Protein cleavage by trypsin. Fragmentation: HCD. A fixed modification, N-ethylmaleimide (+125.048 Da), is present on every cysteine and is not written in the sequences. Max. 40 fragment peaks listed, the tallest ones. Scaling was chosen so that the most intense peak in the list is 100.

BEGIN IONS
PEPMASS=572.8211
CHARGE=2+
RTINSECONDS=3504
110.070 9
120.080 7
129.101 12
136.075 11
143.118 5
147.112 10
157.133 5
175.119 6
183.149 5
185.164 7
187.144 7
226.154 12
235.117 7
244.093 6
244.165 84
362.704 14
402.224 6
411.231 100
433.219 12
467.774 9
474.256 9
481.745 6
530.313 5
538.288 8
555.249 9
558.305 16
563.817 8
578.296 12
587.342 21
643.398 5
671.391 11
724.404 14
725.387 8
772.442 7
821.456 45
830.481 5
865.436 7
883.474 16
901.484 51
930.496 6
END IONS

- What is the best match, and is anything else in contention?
  (pyro)-QVLPHLTEPK
Match probability: 99%

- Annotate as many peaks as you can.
  110.070: immonium H, 129.101: y1-H2O, 147.112: y1, 226.154: y2-H2O, 244.165: y2, 362.704: y6²⁺, 402.224: y7-H2O²⁺, 411.231: y7²⁺, 467.774: y8²⁺, 474.256: y4, 530.313: a5, 558.305: b5, 563.817: p-H2O²⁺, 578.296: int PHLTE, 587.342: y5, 643.398: a6, 671.391: b6, 724.404: y6, 772.442: b7, 821.456: y7, 883.474: b8-H2O, 901.484: b8

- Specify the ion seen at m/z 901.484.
  What appears at m/z 901.484 is b8, namely the first 8 residues (QVLPHLTE), charge 1+.

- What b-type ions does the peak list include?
  b5, b6, b7 and b8.

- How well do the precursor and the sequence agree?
  Referenced to the computed m/z of 572.8217, the error is -1.0 ppm.

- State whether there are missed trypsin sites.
  Zero missed sites.